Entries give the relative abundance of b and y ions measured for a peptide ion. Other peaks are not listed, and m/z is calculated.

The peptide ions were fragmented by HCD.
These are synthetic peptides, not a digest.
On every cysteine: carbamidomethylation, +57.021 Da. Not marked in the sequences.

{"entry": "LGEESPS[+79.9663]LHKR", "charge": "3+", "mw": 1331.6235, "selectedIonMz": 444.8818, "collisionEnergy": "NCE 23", "moz": [171.113, 175.119, 277.182, 300.155, 409.208, 429.198, 452.724, 517.245, 581.766, 610.277], "y": [1600, 300, 100, 600, 600, 300, 1000, 1100, 2100, 10000], "label": ["b2", "y1", "y4^2+", "b3", "y6^2+", "b4", "y7^2+", "y8^2+", "y9^2+", "y10^2+"]}

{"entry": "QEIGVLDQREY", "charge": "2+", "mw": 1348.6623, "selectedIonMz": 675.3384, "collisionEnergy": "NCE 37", "moz": [182.081, 258.108, 371.193, 428.214, 467.225, 584.801, 595.283, 710.310, 823.394, 922.463, 979.484, 1092.568, 1221.611], "y": [600, 2600, 500, 200, 600, 200, 10000, 2000, 3401, 900, 4500, 2500, 300], "label": ["y1", "b2", "b3", "b4", "y3", "b10^2+", "y4", "y5", "y6", "y7", "y8", "y9", "y10"]}

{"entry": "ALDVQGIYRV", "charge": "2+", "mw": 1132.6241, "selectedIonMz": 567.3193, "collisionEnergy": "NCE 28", "moz": [118.086, 185.128, 274.187, 300.155, 368.211, 399.224, 417.745, 437.251, 475.259, 508.780, 527.282, 531.801, 550.335, 584.304, 607.356, 697.388, 735.415, 834.483, 949.510], "y": [100, 3301, 800, 7900, 400, 1400, 400, 2000, 200, 200, 400, 200, 900, 300, 9199, 100, 10000, 3201, 8701], "label": ["y1", "b2", "y2", "b3", "y6^2+", "b4", "y7^2+", "y3", "y8^2+", "b9^2+", "b5", "y9^2+", "y4", "b6", "y5", "b7", "y6", "y7", "y8"]}

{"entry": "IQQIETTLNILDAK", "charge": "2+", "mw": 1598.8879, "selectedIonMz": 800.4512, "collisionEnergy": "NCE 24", "moz": [147.113, 218.150, 242.150, 333.177, 370.208, 446.261, 483.293, 559.345, 612.335, 673.388, 679.880, 713.383, 743.909, 786.472, 814.430, 887.520, 927.515, 988.567, 1041.557, 1117.610, 1154.642, 1230.694, 1267.726, 1358.753, 1382.753], "y": [500, 1400, 10000, 2500, 8398, 2100, 3000, 700, 1300, 2200, 2800, 400, 1300, 1801, 300, 2200, 300, 3999, 200, 7002, 600, 4600, 300, 5601, 100], "label": ["y1", "y2", "b2", "y3", "b3", "y4", "b4", "y5", "b5", "y6", "y12^2+", "b6", "y13^2+", "y7", "b7", "y8", "b8", "y9", "b9", "y10", "b10", "y11", "b11", "y12", "b12"]}

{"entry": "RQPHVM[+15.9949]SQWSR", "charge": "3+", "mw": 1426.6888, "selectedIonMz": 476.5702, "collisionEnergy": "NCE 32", "moz": [175.119, 260.143, 262.151, 285.167, 309.677, 382.220, 383.195, 405.682, 426.711, 448.230, 490.740, 519.279, 523.745, 572.272, 576.289, 618.347, 627.296, 663.321, 765.382, 810.356, 909.425], "y": [1500, 7598, 700, 1100, 2400, 600, 1400, 200, 400, 1700, 500, 10000, 300, 500, 1400, 700, 100, 5098, 100, 2100, 600], "label": ["y1", "b4^2+", "y2", "b2", "b5^2+", "b3", "b6^2+", "y6^2+", "b7^2+", "y3", "b8^2+", "b4", "y8^2+", "y9^2+", "y4", "b5", "b10^2+", "y5", "b6", "y6", "y7"]}

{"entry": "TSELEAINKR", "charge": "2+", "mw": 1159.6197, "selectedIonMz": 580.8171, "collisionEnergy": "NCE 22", "moz": [175.119, 189.087, 318.130, 417.257, 431.214, 486.777, 530.293, 601.378, 730.421, 843.505, 972.547], "y": [3701, 2200, 4800, 2300, 2700, 7900, 5400, 7500, 10000, 4600, 3999], "label": ["y1", "b2", "b3", "y3", "b4", "y8^2+", "y9^2+", "y5", "y6", "y7", "y8"]}

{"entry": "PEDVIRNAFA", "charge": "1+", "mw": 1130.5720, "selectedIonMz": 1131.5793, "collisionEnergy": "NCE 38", "moz": [227.103, 342.130, 441.198, 554.282, 578.305, 691.389, 710.383, 790.457, 824.426, 905.484, 1042.532], "y": [1600, 10000, 5298, 800, 600, 500, 900, 3601, 500, 1100, 300], "label": ["b2", "b3", "b4", "b5", "y5", "y6", "b6", "y7", "b7", "y8", "b9"]}

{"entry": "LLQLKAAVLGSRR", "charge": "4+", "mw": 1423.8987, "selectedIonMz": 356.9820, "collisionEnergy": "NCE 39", "moz": [175.119, 209.630, 227.175, 238.140, 294.682, 319.870, 331.220, 344.217, 355.234, 379.735, 400.251, 415.254, 418.252, 475.274, 479.301, 535.843, 588.358, 599.873, 687.426, 758.463, 829.500, 957.595], "y": [7900, 100, 400, 500, 1801, 200, 400, 2000, 600, 4199, 200, 10000, 400, 2500, 6299, 2800, 2100, 400, 600, 700, 900, 100], "label": ["y1", "y3^2+", "b2", "y4^2+", "y5^2+", "y9^3+", "y2", "y6^2+", "b3", "y7^2+", "y11^3+", "y8^2+", "y3", "y4", "y9^2+", "y10^2+", "y5", "y11^2+", "y6", "y7", "y8", "y9"]}

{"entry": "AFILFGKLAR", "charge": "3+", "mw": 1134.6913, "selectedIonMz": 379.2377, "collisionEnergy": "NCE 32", "moz": [175.119, 219.113, 244.171, 246.156, 272.682, 346.216, 359.240, 402.758, 459.300, 487.335, 544.357, 691.425, 804.509], "y": [1801, 1100, 200, 700, 900, 4399, 2000, 2100, 700, 900, 7798, 10000, 3601], "label": ["y1", "b2", "y4^2+", "y2", "y5^2+", "y6^2+", "y3", "y7^2+", "y8^2+", "y4", "y5", "y6", "y7"]}

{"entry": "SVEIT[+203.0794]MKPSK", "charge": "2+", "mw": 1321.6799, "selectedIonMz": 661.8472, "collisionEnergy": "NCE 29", "moz": [147.113, 187.108, 316.150, 331.198, 429.234, 459.293, 590.333, 894.460, 1007.544, 1136.587], "y": [700, 8501, 10000, 3501, 1500, 3401, 1200, 2500, 900, 1200], "label": ["y1", "b2", "b3", "y3", "b4", "y4", "y5", "y6", "y7", "y8"]}

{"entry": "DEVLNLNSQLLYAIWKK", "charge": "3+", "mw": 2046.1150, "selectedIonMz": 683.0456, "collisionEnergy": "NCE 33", "moz": [147.113, 245.077, 275.208, 344.145, 457.229, 461.287, 574.371, 625.369, 645.408, 682.390, 684.356, 738.932, 795.954, 808.472, 852.496, 902.030, 921.556, 1034.640, 1162.698, 1249.730, 1363.773, 1476.857], "y": [500, 10000, 1000, 2600, 200, 2200, 900, 300, 1300, 700, 200, 500, 900, 1899, 800, 200, 1600, 1200, 500, 900, 900, 200], "label": ["y1", "b2", "y2", "b3", "b4", "y3", "y4", "y10^2+", "y5", "y11^2+", "b6", "y12^2+", "y13^2+", "y6", "y14^2+", "y15^2+", "y7", "y8", "y9", "y10", "y11", "y12"]}